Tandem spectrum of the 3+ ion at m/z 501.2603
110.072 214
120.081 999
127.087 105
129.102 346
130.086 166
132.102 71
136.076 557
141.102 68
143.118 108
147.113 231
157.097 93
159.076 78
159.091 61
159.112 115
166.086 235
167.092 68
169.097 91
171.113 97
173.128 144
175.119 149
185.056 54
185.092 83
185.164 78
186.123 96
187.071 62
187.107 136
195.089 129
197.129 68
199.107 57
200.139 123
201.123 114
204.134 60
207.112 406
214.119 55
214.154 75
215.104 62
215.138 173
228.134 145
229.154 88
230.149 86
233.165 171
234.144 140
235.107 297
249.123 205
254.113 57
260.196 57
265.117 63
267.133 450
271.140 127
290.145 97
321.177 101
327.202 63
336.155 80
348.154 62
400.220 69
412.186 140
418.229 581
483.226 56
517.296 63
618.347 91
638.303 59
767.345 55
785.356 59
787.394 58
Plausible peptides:
1) FLGHQDSVTVPSSK, probability 99%
Formula: C66H104N18O22 | Calculated mass: 1500.7573 Da | Precursor mass error: +1.2 ppm | Backbone bonds with an ion: 7 of 13 | Species: Danio rerio | Neutral mass: 1500.759 Da
Explained peaks: Imm-H 110.072; Imm-F 120.081; y(1)-H2O 129.102; y(1)-NH3 130.086; y(1) 147.113; a(2) 233.165; y(2) 234.144; y(3) 321.177; y(4)-H2O 400.220; y(4) 418.229; y(5) 517.296; y(6) 618.347; b(7)-H2O 767.345; b(7) 785.356

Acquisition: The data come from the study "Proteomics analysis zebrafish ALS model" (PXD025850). The specimen is from Danio rerio. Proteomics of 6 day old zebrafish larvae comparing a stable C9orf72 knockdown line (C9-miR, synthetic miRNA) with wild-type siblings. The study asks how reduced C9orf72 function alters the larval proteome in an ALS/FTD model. The sample: material: whole larvae; time: 6 days post fertilization. Proteins were cut into peptides with trypsin. Instrument of acquisition: Q Exactive.